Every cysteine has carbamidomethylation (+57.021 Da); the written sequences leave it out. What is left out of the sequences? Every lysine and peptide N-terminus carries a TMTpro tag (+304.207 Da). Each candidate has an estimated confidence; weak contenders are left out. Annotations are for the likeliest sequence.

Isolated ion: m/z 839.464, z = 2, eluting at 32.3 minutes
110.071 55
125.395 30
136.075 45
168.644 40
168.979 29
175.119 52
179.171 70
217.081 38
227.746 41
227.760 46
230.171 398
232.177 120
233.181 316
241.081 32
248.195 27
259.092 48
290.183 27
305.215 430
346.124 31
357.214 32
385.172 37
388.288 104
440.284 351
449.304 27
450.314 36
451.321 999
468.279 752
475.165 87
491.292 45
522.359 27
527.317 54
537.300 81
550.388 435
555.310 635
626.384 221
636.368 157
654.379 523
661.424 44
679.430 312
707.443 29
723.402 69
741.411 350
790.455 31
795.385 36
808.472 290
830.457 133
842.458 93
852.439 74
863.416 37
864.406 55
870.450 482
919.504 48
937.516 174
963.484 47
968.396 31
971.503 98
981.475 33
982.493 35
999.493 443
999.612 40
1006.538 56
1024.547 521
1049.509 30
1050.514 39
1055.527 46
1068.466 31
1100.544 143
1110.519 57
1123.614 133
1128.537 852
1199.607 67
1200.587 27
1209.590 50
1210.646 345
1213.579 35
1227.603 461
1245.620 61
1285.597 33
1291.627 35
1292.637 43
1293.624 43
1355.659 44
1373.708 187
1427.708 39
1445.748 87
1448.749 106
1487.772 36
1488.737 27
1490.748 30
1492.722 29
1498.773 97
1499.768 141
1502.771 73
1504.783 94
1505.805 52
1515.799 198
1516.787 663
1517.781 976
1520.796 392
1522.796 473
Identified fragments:
451.321 y1
1128.537 b7
468.279 b1
555.310 b2
654.379 b3
1024.547 y6
870.450 b5
1227.603 b8
999.493 b6
550.388 y2
305.215 whole tag
440.284 a1
741.411 b4
1210.646 y8
679.430 y3
808.472 y4
626.384 a3
937.516 y5
636.368 b3-H2O
1100.544 a7
1123.614 y7
830.457 precursor-H2O++
971.503 a6
842.458 a5
475.165 int SEEE
537.300 b2-H2O
852.439 b5-H2O
723.402 b4-H2O
1199.607 a8
1110.519 b7-H2O
1006.538 y6-H2O
527.317 a2
1209.590 b8-H2O
259.092 int EE
919.504 y5-H2O
136.075 immonium Y
661.424 y3-H2O
217.081 int SE
981.475 b6-H2O
241.081 int EE-H2O
790.455 y4-H2O
346.124 int SEE
Sequences that fit:
- YSVSEEEVK (almost certain, 99%)
Modified residues: only the fixed ones | Formula: C62[13C]14H122N12[15N]4O25 | Theoretical neutral mass: 1676.9118 Da | Bond coverage: 8 of 8 | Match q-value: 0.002 | Protein's organism: Homo sapiens | Precursor neutral mass: 1676.913 Da | Stretches of unproven order: none

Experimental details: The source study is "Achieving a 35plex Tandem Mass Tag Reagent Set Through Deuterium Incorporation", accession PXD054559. Source organism: Homo sapiens. The sample was digested using trypsin. The fragments were produced by HCD.